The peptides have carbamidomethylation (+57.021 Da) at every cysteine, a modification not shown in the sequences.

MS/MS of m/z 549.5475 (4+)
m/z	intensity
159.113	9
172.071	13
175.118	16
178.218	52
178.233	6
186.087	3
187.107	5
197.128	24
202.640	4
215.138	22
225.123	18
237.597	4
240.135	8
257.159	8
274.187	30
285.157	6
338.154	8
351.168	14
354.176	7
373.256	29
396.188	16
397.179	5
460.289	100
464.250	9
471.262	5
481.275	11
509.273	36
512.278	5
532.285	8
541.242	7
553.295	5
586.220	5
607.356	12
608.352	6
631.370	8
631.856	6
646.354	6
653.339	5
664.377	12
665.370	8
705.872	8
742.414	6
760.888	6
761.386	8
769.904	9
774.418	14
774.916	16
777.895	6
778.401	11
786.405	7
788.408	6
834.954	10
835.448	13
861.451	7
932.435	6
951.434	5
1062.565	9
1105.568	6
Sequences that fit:
  ELGNIIQK(gg)HAQANGFSVVR (0.90)
Modifications: a diglycine remnant of ubiquitin on K8
Monoisotopic mass: 2194.1607 Da
Mass error: +0.1 ppm
Matched intensity: 56%
Backbone bonds with an ion: 8 of 18
Protein's organism: Homo sapiens
Observed mass: 2194.161 Da
Ions assigned: 159.113 -> internal SV-CO, 172.071 -> internal GN, 175.118 -> y1, 186.087 -> internal AN, 187.107 -> internal SV, 215.138 -> a2, 225.123 -> b2-H2O, 257.159 -> y2-NH3, 274.187 -> y2, 285.157 -> internal LGN, 373.256 -> y3, 396.188 -> b4-H2O, 460.289 -> y4, 509.273 -> b5-H2O, 607.356 -> y5, 664.377 -> y6, 705.872 -> y12-NH3^2+, 761.386 -> y7-NH3, 769.904 -> y13-NH3^2+, 778.401 -> y13^2+, 786.405 -> b14-NH3^2+, 834.954 -> y14^2+, 835.448 -> y14^2+ isotope

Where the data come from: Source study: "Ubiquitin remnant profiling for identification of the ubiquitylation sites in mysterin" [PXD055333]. The biological source of the sample is Homo sapiens. Recorded for this sample: strain: HEK293T; material: cells; genotype: mysterin RING finger mutant (H4014N) overexpression; extract: K-ε-GG ubiquitin remnant peptide enrichment. Enzyme: trypsin. Instrument: Orbitrap Fusion Lumos; fragmentation: HCD.